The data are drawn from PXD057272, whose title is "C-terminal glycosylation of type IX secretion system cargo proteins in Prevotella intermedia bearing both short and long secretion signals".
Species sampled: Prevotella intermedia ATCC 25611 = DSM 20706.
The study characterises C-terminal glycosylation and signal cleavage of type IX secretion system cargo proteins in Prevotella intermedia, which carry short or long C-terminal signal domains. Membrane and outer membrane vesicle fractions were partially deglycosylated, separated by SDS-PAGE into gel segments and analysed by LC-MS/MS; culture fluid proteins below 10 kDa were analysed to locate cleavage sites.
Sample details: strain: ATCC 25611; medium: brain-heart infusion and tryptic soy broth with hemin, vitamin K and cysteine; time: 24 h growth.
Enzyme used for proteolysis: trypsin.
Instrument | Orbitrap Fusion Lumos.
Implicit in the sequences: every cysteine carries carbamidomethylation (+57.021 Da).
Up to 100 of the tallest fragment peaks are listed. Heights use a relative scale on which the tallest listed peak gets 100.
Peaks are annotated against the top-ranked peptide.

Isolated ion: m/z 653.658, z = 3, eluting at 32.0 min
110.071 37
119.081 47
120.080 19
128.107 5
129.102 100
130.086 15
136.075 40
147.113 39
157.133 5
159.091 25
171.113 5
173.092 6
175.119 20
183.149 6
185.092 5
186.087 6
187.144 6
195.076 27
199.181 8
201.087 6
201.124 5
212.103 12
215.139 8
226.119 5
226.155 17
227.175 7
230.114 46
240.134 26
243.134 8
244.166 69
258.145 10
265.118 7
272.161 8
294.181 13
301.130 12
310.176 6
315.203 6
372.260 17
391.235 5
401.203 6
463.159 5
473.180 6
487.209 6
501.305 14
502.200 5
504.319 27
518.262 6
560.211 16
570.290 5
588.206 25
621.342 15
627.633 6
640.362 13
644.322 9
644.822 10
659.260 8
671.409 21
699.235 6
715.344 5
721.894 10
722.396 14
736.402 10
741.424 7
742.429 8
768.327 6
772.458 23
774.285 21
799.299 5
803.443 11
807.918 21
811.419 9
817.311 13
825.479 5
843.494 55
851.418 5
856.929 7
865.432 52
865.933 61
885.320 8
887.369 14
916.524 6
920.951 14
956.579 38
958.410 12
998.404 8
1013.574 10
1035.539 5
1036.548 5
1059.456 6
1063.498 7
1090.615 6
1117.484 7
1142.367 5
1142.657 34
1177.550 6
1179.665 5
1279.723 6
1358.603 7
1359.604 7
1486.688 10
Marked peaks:
129.10	y1-H2O
244.17	y2
865.93	y15++ iso1
843.49	y8
865.43	y15++
230.11	b2
136.08	immonium Y
147.11	y1
956.58	y9
110.07	immonium H
1142.66	y10
240.13	int(EK-H2O)
159.09	immonium W
772.46	y7
671.41	y6
807.92	y14++
226.16	y2-H2O
372.26	y3
130.09	y1-NH3
722.40	y12++ iso1
501.31	y4
920.95	y16-NH3++
817.31	b7
640.36	y11++
301.13	int(YH)
212.10	b2-H2O
721.89	y12++
258.15	int(EK)
215.14	int(IE-CO)
272.16	int(TGI)
243.13	int(IE)
473.18	int(GDYH)
401.20	int(TGIE)
1279.72	y11
487.21	int(YHW)
173.09	int(AT)
171.11	int(GI)
799.30	b7-H2O
502.20	b8++
825.48	y8-H2O
Leading candidate: TQDGDYHWIATGIEKPK
Posterior probability: 99%
Elemental formula: C88H131N23O28
Monoisotopic mass: 1957.9534 Da
Explained intensity: 62%
Precursor neutral mass: 1957.952 Da
Further peaks fit a co-eluting peptide: KYVNQAVPLFK/2 at m/z 653.88, with y2 294.18, b3 391.24, y4 504.32, b7 803.44, y8 916.52, b9 1013.57